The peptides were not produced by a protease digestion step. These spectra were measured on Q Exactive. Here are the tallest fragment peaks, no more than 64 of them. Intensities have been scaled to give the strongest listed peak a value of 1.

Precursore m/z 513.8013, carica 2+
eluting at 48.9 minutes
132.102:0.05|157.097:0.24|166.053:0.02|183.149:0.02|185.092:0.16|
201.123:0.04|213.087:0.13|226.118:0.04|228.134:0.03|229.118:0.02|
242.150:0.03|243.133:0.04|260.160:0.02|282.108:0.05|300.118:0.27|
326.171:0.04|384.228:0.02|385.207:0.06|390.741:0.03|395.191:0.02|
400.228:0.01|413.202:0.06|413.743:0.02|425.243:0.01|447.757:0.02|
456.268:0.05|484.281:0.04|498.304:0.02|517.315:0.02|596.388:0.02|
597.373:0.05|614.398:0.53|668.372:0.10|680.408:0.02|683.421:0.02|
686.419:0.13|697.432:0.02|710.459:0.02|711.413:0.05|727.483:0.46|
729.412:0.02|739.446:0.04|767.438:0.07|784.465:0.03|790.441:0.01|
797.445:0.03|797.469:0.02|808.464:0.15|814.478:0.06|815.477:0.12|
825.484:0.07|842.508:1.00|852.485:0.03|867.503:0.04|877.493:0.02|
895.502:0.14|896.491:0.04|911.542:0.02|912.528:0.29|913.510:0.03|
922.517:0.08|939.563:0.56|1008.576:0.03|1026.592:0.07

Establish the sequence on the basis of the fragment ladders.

The precursor, m/z 513.8013 with charge state 2+, has neutral mass 1025.588 Da.

y ions: C-terminus first, starting mass water plus a proton (19.018):
y1 132.102: +113.084 = L/I
y2 260.160: +128.058 = Q
y? 614.398: +354.238 = a gap (residues unknown)
y? 727.483: +113.085 = L/I
y? 842.508: +115.025 = D
y? 939.563: +97.055 = P
Delta (MH+ - last y): 87.03 = S

We read the b series from the N-terminus, starting from a proton (1.007):
b2 185.092: +184.085 = possibly P + S (order not shown)
b3 300.118: +115.026 = D
b4 413.202: +113.084 = L/I
b6 668.372: +255.170 = possibly R + V (order not shown)
b7 767.438: +99.066 = V
b8 895.502: +128.064 = Q
From the last b ion up to MH+ less water: 113.08 = L/I

From these steps alone: SPDL<255.170>VQL. I and L are not distinguished.

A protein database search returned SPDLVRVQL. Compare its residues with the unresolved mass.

The gap of 255.170 is VR, calculated 255.170.
Calculated mass 1025.587 Da; observed 1025.588 Da.

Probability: 0.99
Peak annotations:
132.102	y1
260.160	y2
614.398	y5
727.483	y6
842.508	y7
939.563	y8
185.092	b2
300.118	b3
413.202	b4
668.372	b6
767.438	b7
384.228	b7++
895.502	b8
242.150	y2-H2O
243.133	y2-NH3
498.304	y4-NH3
597.373	y5-NH3
710.459	y6-NH3
825.484	y7-NH3
282.108	b3-H2O
395.191	b4-H2O
877.493	b8-H2O
157.097	a2
385.207	a4
739.446	a7
867.503	a8
1026.592	p
201.123	int(DL-CO)
213.087	int(PD)
228.134	int(VQ)
229.118	int(DL)
326.171	int(PDL)
680.408	int(PDLVRV)